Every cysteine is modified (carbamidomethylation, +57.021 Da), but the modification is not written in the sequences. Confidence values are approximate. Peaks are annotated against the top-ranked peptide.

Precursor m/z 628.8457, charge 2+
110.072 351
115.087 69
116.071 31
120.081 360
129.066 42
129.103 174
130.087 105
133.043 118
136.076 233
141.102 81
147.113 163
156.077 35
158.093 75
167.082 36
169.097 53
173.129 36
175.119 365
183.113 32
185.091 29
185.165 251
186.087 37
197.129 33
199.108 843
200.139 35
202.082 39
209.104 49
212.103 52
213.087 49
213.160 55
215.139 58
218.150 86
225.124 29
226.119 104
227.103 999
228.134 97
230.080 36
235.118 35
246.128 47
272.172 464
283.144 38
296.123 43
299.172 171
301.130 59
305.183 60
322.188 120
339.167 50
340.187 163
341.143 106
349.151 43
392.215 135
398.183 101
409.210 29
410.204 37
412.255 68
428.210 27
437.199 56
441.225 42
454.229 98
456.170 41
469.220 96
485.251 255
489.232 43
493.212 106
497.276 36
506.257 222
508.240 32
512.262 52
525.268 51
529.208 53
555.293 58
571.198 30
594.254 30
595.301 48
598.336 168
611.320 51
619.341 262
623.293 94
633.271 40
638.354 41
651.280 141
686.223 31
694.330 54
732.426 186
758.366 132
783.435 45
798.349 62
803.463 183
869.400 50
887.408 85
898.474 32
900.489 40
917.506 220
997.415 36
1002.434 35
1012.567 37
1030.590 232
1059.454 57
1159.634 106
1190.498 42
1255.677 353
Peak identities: y1 +K 147.113 | y2 +A 218.150 | y3 +S 305.183 | y4 +S 392.215 | y5 +N 506.257 | y6 +L 619.341 | y7 +L 732.426 | y8 +A 803.463 | y9 +N 917.506 | y10 +L 1030.590 | y11 +E 1159.634 | b2 +PE 227.103 | b3 +L 340.187 | b4 +N 454.229 | b5 +A 525.268 | b6 +L 638.354 | y1-H2O 129.103 | y1-NH3 130.087 | y2-H2O 200.139 | y5-NH3 489.232 | b4-NH3 437.199 | b5-NH3 508.240 | a2 199.108 | a5 497.276 | internal LNA 299.172 | internal LNAL 412.255
Putative peptide: PELNALLNSSAK
Chance of being right: 99%
PTMs: none | Elemental formula: C54H93N15O19 | Precursor error: -0.3 ppm | Explained intensity: 43% | Backbone bonds with an ion: 11 of 11 | Cleavage: one end was not made by the enzyme | Order not fixed by the main ion series: none

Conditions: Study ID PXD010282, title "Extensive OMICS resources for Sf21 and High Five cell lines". Species listed for the study: Spodoptera frugiperda and Trichoplusia ni. Conditions of this sample: strain: Sf21; material: cells; extract: tryptic peptides, high pH reversed-phase prefractionated; method: MaxQuant Andromeda peak list, HCD FTMS. Enzymatic digestion was performed using trypsin. These are deconvoluted peaks, so an ion of higher charge, the precursor included, can appear at its 1+ m/z.